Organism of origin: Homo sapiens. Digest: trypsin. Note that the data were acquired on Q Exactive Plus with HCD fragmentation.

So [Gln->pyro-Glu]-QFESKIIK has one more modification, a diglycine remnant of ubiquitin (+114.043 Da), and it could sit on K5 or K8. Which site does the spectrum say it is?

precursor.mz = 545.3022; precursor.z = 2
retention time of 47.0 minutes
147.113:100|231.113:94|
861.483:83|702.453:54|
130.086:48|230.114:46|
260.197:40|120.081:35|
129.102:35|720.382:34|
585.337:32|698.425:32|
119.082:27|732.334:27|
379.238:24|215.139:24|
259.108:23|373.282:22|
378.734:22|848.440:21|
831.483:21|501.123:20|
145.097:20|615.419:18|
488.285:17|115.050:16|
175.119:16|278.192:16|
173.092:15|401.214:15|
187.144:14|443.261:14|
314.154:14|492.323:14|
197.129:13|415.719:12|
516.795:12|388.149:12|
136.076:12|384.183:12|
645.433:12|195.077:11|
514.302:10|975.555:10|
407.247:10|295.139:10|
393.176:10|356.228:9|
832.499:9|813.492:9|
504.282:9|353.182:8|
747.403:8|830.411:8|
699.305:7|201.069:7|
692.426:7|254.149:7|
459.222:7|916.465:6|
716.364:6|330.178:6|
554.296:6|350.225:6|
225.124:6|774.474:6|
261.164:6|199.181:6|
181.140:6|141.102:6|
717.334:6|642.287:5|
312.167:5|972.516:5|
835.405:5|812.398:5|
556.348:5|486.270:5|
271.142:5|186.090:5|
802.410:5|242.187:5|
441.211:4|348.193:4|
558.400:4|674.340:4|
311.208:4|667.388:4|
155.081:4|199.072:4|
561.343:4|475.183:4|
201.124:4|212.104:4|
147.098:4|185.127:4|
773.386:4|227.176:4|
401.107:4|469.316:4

K5, not K8, is consistent with y1 at 147.113, y2 at 260.197 and y3 at 373.282. The site of modification is K5; the peptide is [Gln->pyro-Glu]-QFESK[GG]IIK.

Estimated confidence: 99%
Assignments: imm(F) = 120.081 | y1-H2O = 129.102 | y1-NH3 = 130.086 | y1 = 147.113 | a2 = 231.113 | y2-H2O = 242.187 | b2 = 259.108 | y2 = 260.197 | y3 = 373.282 | b3 = 388.149 | y6-H2O++ = 407.247 | int. ESK[GG]-H2O = 441.211 | int. SK[GG]I = 443.261 | int. ESK[GG] = 459.222 | int. K[GG]II = 469.316 | b4 = 475.183 | int. SK[GG]II = 556.348 | y4 = 615.419 | b5-H2O = 699.305 | y5 = 702.453 | a6 = 802.410 | b6-H2O = 812.398 | y6-H2O = 813.492 | b6 = 830.411